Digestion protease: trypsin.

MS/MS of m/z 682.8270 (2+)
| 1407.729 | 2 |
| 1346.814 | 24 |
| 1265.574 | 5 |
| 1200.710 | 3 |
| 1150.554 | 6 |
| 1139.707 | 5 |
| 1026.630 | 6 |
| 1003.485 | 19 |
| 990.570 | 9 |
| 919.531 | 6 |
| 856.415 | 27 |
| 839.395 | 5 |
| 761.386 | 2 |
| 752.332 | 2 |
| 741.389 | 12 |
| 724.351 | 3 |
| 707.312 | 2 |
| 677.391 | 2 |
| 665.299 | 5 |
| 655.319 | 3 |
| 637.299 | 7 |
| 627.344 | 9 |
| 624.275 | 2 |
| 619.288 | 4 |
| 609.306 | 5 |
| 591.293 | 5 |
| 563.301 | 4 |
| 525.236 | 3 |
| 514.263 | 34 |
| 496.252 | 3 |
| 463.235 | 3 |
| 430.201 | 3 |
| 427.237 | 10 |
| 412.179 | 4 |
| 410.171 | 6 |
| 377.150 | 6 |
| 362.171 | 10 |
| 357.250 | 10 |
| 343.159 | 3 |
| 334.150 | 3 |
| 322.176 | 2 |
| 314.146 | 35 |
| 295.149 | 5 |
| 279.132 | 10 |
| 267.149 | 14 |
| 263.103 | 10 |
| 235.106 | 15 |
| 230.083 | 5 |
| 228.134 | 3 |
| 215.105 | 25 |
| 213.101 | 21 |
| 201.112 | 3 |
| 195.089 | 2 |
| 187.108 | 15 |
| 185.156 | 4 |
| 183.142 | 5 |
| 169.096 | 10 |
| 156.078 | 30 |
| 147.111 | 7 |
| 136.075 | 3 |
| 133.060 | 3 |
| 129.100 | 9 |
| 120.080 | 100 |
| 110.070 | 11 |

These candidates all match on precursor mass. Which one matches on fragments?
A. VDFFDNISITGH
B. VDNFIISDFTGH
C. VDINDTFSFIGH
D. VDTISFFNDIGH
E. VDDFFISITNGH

A fits best. Matched b and y ion counts: 14 for A, 6 for B, 5 for C, 5 for D and 7 for E.

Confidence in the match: almost certain
Ions assigned: Imm-H at 110.070, Imm-F at 120.080, y1 at 156.078, a2 at 187.108, y2-H2O at 195.089, y2 at 213.101, b2 at 215.105, internal NI at 228.134, internal DF-CO at 235.106, internal DF at 263.103, y3 at 314.146, internal DNI at 343.159, b3 at 362.171, internal DFF at 410.171, y4 at 427.237, y5-H2O at 496.252, y5 at 514.263, b5 at 624.275, y6 at 627.344, y7-NH3 at 724.351, y7 at 741.389, y8-NH3 at 839.395, y8 at 856.415, y9 at 1003.485, y10 at 1150.554, y11 at 1265.574